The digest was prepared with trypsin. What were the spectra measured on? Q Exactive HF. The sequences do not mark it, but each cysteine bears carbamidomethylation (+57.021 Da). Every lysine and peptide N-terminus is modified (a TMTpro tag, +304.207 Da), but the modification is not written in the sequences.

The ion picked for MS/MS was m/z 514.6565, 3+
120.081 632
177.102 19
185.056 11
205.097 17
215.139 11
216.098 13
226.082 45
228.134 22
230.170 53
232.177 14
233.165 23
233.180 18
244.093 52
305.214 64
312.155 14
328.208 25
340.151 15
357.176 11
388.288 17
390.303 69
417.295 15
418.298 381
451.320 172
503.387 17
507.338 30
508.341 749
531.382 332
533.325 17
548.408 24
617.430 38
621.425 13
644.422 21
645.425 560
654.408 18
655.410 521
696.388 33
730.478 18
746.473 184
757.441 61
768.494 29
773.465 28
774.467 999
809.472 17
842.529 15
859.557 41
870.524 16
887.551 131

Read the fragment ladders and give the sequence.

The uncharged mass of the precursor at m/z 514.6565 (3+) is 1540.948 Da.

y series from the C-terminal end, starting value H2O + H+ (19.018):
y1 451.320: +432.302 = K(+304.21)
y2 508.341: +57.021 = G
y3 655.410: +147.069 = F
y4 768.494: +113.084 = L/I
Mass difference, last y ion to MH+: 773.46 = a stretch that the mass alone does not identify

b ions: N-terminus first, starting mass one proton (1.007):
b1 418.298: +417.291 = L/I with the terminal +304.21
b2 531.382: +113.084 = L/I
b3 645.425: +114.043 = N
b4 774.467: +129.042 = E
b5 887.551: +113.084 = L/I
From the last b ion up to MH+ less water: 636.39 = a stretch that the mass alone does not identify

The match is LLNELFGK (calculated mass 1540.947 Da). The masses do not tell L from I, so that choice is not read from the ladders.

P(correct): 0.99
What each peak is:
451.320  y1
508.341  y2
655.410  y3
328.208  y3^2+
768.494  y4
418.298  b1
531.382  b2
645.425  b3
774.467  b4
887.551  b5
757.441  b4-NH3
870.524  b5-NH3
390.303  a1
503.387  a2
617.430  a3
746.473  a4
859.557  a5
177.102  internal FG-CO
205.097  internal FG
216.098  internal NE-CO
226.082  internal NE-H2O
228.134  internal LN
244.093  internal NE
357.176  internal LNE
120.081  immonium F
305.214  tag ion